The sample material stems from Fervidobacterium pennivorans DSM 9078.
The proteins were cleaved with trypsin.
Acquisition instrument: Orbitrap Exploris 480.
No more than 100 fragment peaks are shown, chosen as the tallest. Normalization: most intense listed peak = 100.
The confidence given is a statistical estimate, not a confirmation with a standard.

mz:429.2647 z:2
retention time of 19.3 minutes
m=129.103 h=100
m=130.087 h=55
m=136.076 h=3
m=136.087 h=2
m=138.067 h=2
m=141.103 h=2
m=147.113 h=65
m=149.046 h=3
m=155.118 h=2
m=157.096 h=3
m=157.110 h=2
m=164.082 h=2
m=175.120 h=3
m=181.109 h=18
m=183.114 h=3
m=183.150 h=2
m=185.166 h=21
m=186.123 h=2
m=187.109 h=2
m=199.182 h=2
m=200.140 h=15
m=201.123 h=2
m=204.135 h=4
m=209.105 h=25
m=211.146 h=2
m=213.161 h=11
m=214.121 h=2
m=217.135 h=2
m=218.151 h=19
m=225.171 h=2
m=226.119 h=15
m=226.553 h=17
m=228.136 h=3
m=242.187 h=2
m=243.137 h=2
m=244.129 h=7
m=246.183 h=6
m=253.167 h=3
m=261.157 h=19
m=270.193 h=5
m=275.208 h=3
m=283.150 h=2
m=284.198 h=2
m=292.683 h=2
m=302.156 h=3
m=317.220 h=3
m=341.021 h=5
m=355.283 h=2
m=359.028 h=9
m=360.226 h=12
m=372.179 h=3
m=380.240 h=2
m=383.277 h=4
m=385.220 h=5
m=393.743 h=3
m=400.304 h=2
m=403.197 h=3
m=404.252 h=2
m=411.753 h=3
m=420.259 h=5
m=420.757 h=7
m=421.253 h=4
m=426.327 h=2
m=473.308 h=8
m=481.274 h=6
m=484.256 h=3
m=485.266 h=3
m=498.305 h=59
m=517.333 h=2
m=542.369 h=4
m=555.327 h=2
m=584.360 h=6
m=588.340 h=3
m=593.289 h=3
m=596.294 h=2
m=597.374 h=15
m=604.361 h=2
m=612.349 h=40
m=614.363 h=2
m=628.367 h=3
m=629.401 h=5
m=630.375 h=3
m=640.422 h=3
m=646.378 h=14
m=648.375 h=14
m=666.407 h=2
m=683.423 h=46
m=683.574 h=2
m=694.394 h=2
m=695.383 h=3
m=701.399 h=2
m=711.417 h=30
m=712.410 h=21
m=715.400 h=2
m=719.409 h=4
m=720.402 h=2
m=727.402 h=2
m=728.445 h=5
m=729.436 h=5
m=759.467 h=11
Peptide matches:
#1 IRDLGGVK | secure
PTMs: none
Elemental formula: C37H68N12O11
Calculated mass: 856.5131 Da
Precursor mass error: +2.1 ppm
Matched intensity: 53%
Cleavages seen: 6 of 7
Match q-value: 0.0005
From protein: Aspartate--tRNA ligase (aspS, H9UEJ4)
Taxon: Fervidobacterium pennivorans
Observed mass: 856.515 Da
Order not fixed by the main ion series: I1-R2
Annotation:
129.103  y1-H2O
130.087  y1-NH3
147.113  y1
214.121  GGV internal
228.136  LGG internal
246.183  y2
253.167  b2-NH3
270.193  b2
360.226  y4
385.220  b3
420.259  parent-H2O++
420.757  parent-NH3++
473.308  y5
481.274  b4-NH3
498.305  b4
555.327  b5
588.340  y6
612.349  b6
683.423  a7
694.394  b7-NH3
711.417  b7